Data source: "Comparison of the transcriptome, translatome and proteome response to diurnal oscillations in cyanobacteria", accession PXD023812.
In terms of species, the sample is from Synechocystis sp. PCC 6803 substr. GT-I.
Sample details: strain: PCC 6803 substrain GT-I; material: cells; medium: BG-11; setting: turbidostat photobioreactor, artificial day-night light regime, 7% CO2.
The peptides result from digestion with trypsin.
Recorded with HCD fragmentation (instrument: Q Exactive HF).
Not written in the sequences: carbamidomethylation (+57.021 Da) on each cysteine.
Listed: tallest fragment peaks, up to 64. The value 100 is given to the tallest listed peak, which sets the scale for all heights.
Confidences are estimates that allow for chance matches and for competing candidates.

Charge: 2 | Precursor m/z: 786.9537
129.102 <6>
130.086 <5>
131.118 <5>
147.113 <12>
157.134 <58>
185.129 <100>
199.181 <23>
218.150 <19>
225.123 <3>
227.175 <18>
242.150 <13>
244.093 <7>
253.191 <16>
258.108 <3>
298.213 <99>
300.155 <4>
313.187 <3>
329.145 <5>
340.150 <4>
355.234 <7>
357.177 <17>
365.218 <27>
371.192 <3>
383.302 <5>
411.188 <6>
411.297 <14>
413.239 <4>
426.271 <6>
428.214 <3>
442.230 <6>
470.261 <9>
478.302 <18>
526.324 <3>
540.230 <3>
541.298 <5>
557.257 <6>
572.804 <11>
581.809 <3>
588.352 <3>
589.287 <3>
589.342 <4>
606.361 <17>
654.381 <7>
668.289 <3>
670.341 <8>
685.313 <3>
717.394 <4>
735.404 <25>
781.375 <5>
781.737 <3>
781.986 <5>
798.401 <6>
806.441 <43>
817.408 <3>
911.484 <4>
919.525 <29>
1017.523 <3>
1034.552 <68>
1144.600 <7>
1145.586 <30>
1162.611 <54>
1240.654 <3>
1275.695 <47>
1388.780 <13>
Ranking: {"AIILQDLAEQLFAK": 0.99}
Intensity explained: 88%
Cleavages seen: 12 of 13
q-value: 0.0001
Species: Synechocystis sp.
Observed mass: 1571.893 Da
Order taken from the database: A1-I2
Peak assignments: 185.13 b2 | 298.21 b3 | 1034.55 y9 | 157.13 a2 | 1162.61 y10 | 1275.70 y11 | 806.44 y7 | 1145.59 y10-NH3 | 919.53 y8 | 365.22 y3 | 735.40 y6 | 199.18 II-CO internal | 218.15 y2 | 227.18 II internal | 478.30 y4 | 606.36 y5 | 357.18 LQD internal | 411.30 b4 | 242.15 LQ internal | 1388.78 y12 | 147.11 y1 | 572.80 y10-H2O++ | 470.26 ILQD internal | 654.38 b6 | 355.23 ILQ internal | 244.09 QD internal | 1144.60 y10-H2O | 442.23 LAEQ internal | 129.10 y1-H2O | 383.30 a4 | 329.15 AEQ internal | 130.09 y1-NH3 | 300.16 DLA internal | 717.39 y6-H2O | 428.21 QDLA internal | 371.19 EQL internal | 581.81 y10++ | 258.11 EQ internal | 1017.52 y9-NH3